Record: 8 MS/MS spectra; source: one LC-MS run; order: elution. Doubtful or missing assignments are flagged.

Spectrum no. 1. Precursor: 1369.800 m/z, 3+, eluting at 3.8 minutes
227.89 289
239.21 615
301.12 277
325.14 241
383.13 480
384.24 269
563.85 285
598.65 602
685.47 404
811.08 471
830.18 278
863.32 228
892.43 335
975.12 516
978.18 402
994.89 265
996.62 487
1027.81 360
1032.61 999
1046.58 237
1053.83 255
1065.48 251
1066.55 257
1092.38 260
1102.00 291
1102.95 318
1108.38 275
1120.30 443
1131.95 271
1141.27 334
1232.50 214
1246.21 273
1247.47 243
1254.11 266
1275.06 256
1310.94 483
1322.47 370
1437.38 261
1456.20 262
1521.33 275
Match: no confident match
Precursor neutral mass: 4106.378 Da

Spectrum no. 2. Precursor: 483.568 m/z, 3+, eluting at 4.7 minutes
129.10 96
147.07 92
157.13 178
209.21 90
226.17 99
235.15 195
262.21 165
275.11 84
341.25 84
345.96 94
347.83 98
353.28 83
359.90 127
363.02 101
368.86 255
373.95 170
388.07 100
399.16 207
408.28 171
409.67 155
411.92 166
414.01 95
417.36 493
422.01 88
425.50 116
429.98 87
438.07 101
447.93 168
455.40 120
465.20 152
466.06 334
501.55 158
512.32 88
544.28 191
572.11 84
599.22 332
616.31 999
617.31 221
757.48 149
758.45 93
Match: RESQDPHSIHDK
Estimated probability: 99%
Alternatives: none found
Bond coverage: 7 of 11
Precursor neutral mass: 1447.682 Da
Order taken from the database: R1-D5
Labelled peaks: 616.31 is b5; 417.36 is y7(2+); 599.22 is y5; 368.86 is y6(2+); 617.31 is b5 M+1; 399.16 is y3; 262.21 is y2; 359.90 is y6-H2O(2+) or y9(3+); 129.10 is a1 or y1-H2O; 147.07 is y1; 512.32 is y4

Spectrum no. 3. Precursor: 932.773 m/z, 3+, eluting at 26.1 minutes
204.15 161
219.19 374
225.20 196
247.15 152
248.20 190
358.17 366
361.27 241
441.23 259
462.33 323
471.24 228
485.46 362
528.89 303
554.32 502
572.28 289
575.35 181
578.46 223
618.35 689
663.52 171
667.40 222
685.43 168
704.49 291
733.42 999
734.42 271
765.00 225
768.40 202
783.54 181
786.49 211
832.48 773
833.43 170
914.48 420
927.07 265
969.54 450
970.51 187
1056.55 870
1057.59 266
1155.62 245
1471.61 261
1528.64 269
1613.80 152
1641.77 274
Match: FVSDERYNESEDGLVSHVDGSVISR
Estimated probability: 90%
Alternatives: none found
Bond coverage: 10 of 24
Precursor neutral mass: 2795.297 Da
Order taken from the database: F1-V2, S3-D4, E5-D12, G20-R25
Labelled peaks: 733.42 is y7; 1056.55 is y10; 832.48 is y8; 618.35 is y6; 969.54 is y9; 914.48 is b16(2+); 219.19 is a2; 485.46 is y9(2+); 528.89 is y10(2+); 1641.77 is b14; 1528.64 is b13; 1057.59 is y10 M+1; 927.07 is prec-H2O(3+); 1471.61 is b12; 1155.62 is y11; 765.00 is b13(2+); 578.46 is y11(2+) or b5; 225.20 is b4(2+); 970.51 is y9 M+1; 783.54 is y21(3+); 663.52 is y13(2+); 833.43 is y8 M+1; 247.15 is b2

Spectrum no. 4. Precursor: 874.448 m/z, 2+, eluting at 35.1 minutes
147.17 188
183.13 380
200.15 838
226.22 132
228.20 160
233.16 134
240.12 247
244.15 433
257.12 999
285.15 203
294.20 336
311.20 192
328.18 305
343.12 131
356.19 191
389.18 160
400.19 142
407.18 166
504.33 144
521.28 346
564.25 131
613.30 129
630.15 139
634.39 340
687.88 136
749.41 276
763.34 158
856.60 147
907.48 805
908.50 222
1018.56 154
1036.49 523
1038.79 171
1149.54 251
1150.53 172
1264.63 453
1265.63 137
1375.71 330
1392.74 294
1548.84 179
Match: AQGVQDLEGTDLNLFK
Estimated probability: 99%
Alternatives: none found
Bond coverage: 13 of 15
Precursor neutral mass: 1746.881 Da
Order taken from the database: A1-Q2, G9-T10
Labelled peaks: 257.12 is b3; 200.15 is b2; 907.48 is y8; 1036.49 is y9; 1264.63 is y11; 183.13 is b2-NH3; 521.28 is y4; 634.39 is y5; 294.20 is y2; 1375.71 is y12-NH3; 328.18 is a4; 1392.74 is y12; 749.41 is y6; 1149.54 is y10; 240.12 is b3-NH3; 908.50 is y8 M+1; 356.19 is b4; 147.17 is y1; 1548.84 is y14; 1150.53 is y10 M+1; 407.18 is y3; 389.18 is y3-H2O; 1018.56 is y9-H2O; 504.33 is y4-NH3; 1265.63 is y11 M+1; 687.88 is y12-H2O(2+)

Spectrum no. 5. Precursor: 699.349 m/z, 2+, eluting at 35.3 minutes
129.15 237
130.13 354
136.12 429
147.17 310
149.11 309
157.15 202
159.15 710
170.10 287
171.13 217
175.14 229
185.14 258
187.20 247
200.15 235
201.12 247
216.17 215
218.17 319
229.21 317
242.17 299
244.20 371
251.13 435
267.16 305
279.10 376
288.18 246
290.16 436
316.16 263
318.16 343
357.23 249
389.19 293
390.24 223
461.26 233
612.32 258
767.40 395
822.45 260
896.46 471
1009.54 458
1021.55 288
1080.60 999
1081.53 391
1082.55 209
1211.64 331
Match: WMALESLQTYR
Estimated probability: 99%
Alternatives: none found
Bond coverage: 6 of 10
Precursor neutral mass: 1396.683 Da
Order taken from the database: S6-Y10
Labelled peaks: 1080.60 is y9; 896.46 is y7; 1009.54 is y8; 290.16 is a2; 136.12 is immonium Y; 767.40 is y6; 1081.53 is y9 M+1; 318.16 is b2; 1211.64 is y10; 389.19 is b3; 175.14 is y1; 157.15 is y1-H2O

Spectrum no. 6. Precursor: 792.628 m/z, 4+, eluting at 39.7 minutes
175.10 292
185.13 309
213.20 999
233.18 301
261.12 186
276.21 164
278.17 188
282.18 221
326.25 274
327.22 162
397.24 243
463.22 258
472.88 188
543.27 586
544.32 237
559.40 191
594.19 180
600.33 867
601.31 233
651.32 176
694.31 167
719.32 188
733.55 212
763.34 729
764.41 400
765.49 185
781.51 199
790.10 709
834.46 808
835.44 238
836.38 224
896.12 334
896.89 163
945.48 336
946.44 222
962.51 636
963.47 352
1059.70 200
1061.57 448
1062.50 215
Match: no peptide assigned
Precursor neutral mass: 3166.483 Da

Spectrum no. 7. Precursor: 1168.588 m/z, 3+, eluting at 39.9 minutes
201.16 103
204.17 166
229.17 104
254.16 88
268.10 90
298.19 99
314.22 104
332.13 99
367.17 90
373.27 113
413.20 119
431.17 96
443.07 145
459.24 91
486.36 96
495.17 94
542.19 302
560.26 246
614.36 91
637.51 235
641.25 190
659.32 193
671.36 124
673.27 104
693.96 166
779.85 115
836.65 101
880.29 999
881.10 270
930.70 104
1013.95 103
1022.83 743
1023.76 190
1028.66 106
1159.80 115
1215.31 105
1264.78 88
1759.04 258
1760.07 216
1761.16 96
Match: VEDDTVICNSPSSIPSTPPGQDHVDVSIQLLLK
Estimated probability: 90%
Alternatives: none found
Bond coverage: 12 of 32
Precursor neutral mass: 3502.742 Da
Order taken from the database: V1-E2, I7-I14, P15-S16, P18-D22, H23-V24, D25-I28, L31-K33
Labelled peaks: 880.29 is y16(2+); 1022.83 is y19(2+); 542.19 is b5-H2O; 1759.04 is y16; 560.26 is b5; 1760.07 is y16 M+1; 659.32 is b6; 641.25 is b6-H2O; 373.27 is y3; 1028.66 is y9; 930.70 is y17(2+); 229.17 is b2; 201.16 is a2; 486.36 is y4; 431.17 is a4; 459.24 is b4; 614.36 is y5; 1264.78 is y11

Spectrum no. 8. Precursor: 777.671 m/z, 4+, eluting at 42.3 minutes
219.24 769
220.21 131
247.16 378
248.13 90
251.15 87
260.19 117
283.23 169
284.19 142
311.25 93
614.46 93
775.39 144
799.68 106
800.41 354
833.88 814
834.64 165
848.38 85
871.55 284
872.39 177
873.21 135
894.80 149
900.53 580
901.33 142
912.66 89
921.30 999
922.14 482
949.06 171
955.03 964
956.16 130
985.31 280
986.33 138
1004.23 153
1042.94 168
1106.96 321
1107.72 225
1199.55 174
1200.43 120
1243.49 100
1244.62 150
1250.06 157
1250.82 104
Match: VFYSITGQGADKPPVGVFIIERETGWLK
Estimated probability: 90%
Alternatives: none found
Bond coverage: 10 of 27
Precursor neutral mass: 3106.655 Da
Order taken from the database: V1-F2, S4-I5, G7-Q8, G9-A10, P13-F18, I19-W26, L27-K28
Labelled peaks: 921.30 is y16(2+); 833.88 is y23(3+); 219.24 is a2; 900.53 is y25(3+); 247.16 is b2; 1106.96 is y20(2+); 871.55 is y7-H2O or y24(3+); 985.31 is y17(2+); 1199.55 is y22(2+); 1042.94 is y18(2+); 1250.06 is y23(2+); 1244.62 is y10; 260.19 is y2; 614.46 is y16(3+)

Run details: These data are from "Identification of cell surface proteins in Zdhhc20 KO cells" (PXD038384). Sample from Mus musculus. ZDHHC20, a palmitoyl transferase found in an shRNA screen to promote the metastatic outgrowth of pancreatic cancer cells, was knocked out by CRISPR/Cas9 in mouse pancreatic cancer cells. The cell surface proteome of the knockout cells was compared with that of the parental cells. Sample conditions: material: pancreatic cancer cells; genotype: wild type (parental); extract: cell surface biotinylation enrichment. Enzyme: trypsin. Instrument: Orbitrap Fusion Lumos; fragmentation: HCD. Fragment m/z values are accurate only to about 0.5.